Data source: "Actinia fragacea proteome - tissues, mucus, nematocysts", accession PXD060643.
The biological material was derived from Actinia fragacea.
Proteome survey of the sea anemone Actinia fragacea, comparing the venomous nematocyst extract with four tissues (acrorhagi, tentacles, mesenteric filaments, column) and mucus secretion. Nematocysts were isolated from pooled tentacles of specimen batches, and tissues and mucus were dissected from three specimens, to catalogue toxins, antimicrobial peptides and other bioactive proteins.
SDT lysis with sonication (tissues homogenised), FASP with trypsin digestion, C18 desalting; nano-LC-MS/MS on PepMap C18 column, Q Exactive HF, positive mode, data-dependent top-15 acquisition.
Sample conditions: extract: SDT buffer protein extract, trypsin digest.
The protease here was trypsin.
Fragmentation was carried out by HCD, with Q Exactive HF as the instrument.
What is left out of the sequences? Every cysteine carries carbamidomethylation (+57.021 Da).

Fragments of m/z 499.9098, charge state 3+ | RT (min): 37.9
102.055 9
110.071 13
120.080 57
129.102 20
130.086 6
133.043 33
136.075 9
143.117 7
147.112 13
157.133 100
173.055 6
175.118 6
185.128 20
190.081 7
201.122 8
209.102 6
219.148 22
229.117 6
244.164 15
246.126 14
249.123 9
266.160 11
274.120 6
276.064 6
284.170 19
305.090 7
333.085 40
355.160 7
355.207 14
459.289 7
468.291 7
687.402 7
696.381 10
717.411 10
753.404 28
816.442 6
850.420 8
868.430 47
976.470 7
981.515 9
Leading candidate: AIGDCIDGPMLAHK
Certainty: almost certain, 99%
Mods: only the fixed ones; Bond coverage: 9 of 13; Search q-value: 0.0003; Source protein: Dihydrolipoyl dehydrogenase (LOC116287806, A0A6P8H1U8); Location: 354-367; Specificity: one end was not made by the enzyme; Order taken from the database: A1-I2, G3-C5, P9-M10
Labelled peaks: 157.133 [a2]; 868.430 [y8]; 333.085 [GDC internal]; 133.043 [imm(C(cam))]; 753.404 [y7]; 129.102 [y1-H2O]; 185.128 [b2]; 284.170 [y2]; 246.126 [CI-CO internal]; 355.207 [y3]; 147.112 [y1]; 110.071 [imm(H)]; 266.160 [y2-H2O]; 696.381 [y6]; 981.515 [y9]; 850.420 [y8-H2O]; 201.122 [ID-CO internal]; 468.291 [y4]; 209.102 [AH internal]; 130.086 [y1-NH3]; 173.055 [GD internal]; 274.120 [CI internal]; 276.064 [DC internal]; 229.117 [ID internal]